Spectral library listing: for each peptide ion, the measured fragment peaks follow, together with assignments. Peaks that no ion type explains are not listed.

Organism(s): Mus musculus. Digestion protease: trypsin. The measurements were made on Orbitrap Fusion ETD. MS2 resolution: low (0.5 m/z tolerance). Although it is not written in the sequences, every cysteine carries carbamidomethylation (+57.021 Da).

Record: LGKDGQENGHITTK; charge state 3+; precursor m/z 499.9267
349.2 : 21 (y3)
385.8 : 36 (y7++)
414.2 : 15 (b4)
450.3 : 17 (y8++ or b9++)
462.3 : 46 (y4)
494.0 : 100 (parent-H2O+++)
542.6 : 15 (y10++)
599.3 : 25 (y5 or b6)
600.4 : 72 (y11++)
656.3 : 26 (y6)
664.5 : 31 (y12++)
667.3 : 25 (b13-H2O++)
676.5 : 34 (b13++)
693.0 : 92 (y13++)
770.4 : 19 (y7)
Est. probability: 0.99

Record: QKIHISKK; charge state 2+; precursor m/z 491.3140
482.6 : 100 (parent-H2O++)
483.3 : 36 (parent-NH3++)
818.4 : 2 (b7-NH3)
819.3 : 1 (b7-NH3 isotope)
Est. probability: 0.98